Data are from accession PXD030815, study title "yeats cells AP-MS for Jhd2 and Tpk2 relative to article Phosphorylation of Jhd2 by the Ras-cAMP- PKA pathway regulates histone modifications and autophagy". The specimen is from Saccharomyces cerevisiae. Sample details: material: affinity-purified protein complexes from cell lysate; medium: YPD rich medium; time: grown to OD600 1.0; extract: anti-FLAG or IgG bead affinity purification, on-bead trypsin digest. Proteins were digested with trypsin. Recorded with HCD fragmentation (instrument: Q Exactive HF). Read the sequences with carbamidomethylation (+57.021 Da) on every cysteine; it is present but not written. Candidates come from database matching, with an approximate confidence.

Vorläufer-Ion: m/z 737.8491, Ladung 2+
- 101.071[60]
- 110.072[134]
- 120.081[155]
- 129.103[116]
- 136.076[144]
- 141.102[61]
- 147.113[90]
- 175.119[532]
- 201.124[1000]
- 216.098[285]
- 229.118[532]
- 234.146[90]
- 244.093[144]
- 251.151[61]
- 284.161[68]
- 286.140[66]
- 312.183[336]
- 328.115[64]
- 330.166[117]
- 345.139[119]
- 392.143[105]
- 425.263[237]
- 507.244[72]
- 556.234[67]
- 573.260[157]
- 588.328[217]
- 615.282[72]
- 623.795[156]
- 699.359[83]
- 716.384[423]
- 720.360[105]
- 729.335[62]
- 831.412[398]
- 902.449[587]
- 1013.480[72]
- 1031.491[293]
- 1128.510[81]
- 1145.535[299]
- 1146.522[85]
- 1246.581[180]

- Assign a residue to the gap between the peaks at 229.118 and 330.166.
  gap=101.048; residue=threonine (T); residue mass=101.048

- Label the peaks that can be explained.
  {"175.119": "y(1) +R", "425.263": "y(3) +LH", "588.328": "y(4) +Y", "716.384": "y(5) +Q", "831.412": "y(6) +D", "902.449": "y(7) +A", "1031.491": "y(8) +E", "1145.535": "y(9) +N", "1246.581": "y(10) +T", "623.795": "y(10)²⁺", "229.118": "b(2) +DL", "330.166": "b(3) +T", "699.359": "y(5)-NH3", "1013.480": "y(8)-H2O", "507.244": "y(8)-H2O²⁺", "1128.510": "y(9)-NH3", "615.282": "y(10)-NH3²⁺", "201.124": "a(2)", "729.335": "precursor-NH3²⁺", "216.098": "int TN", "244.093": "int NE", "251.151": "int LH", "345.139": "int TNE", "101.071": "imm. Q", "110.072": "imm. H", "136.076": "imm. Y"}

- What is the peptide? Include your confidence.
  1) DLTNEADQYLHR (99%)

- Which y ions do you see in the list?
  y1, y3, y4, y5, y6, y7, y8, y9 and y10.

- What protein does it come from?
  ATP-dependent RNA helicase SUB2 (SUB2, Q07478), residues 382 to 393.

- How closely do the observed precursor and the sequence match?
  The error is -0.8 ppm, given a calculated m/z of 737.8497.

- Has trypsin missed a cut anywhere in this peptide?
  None present.